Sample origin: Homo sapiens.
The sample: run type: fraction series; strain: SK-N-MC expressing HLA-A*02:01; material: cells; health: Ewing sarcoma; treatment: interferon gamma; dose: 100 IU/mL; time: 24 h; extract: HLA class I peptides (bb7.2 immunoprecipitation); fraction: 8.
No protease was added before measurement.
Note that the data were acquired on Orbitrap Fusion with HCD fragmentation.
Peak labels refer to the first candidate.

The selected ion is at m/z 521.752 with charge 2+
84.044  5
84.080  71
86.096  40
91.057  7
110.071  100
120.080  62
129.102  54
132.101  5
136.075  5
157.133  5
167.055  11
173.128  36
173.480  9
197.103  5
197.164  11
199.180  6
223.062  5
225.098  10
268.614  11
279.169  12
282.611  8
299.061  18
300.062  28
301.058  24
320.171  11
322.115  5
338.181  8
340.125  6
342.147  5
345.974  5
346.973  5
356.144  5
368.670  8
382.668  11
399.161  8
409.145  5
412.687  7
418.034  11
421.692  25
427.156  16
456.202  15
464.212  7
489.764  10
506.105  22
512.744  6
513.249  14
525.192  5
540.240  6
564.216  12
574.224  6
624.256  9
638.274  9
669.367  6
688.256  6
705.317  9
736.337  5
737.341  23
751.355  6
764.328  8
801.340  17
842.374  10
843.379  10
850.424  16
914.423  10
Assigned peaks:
| m/z | ion |
|---|---|
| 132.10 | y1 |
| 279.17 | y2 |
| 705.32 | y6 |
| 842.37 | y7 |
| 421.69 | y7^2+ |
| 338.18 | b3 |
| 540.24 | b5 |
| 764.33 | b7 |
| 382.67 | b7^2+ |
| 456.20 | b8^2+ |
| 412.69 | y7-H2O^2+ |
| 320.17 | b3-H2O |
| 173.13 | a2 |
| 736.34 | a7 |
| 512.74 | p-H2O^2+ |
| 322.12 | internal HSD-H2O |
| 340.13 | internal HSD |
| 427.16 | internal HSDS |
| 86.10 | imm. L/I |
| 110.07 | imm. H |
| 120.08 | imm. F |
| 843.38 | y7 isotope |
Likeliest peptide: SIHSDSHFL (very high, 99%)
PTMs: none; Formula: C46H67N13O15; Backbone bonds with an ion: 5 of 8; Protein's organism: Homo sapiens; Precursor neutral mass: 1041.489 Da; Residues the ladder does not order: S1-I2, S4-D5, S6-H7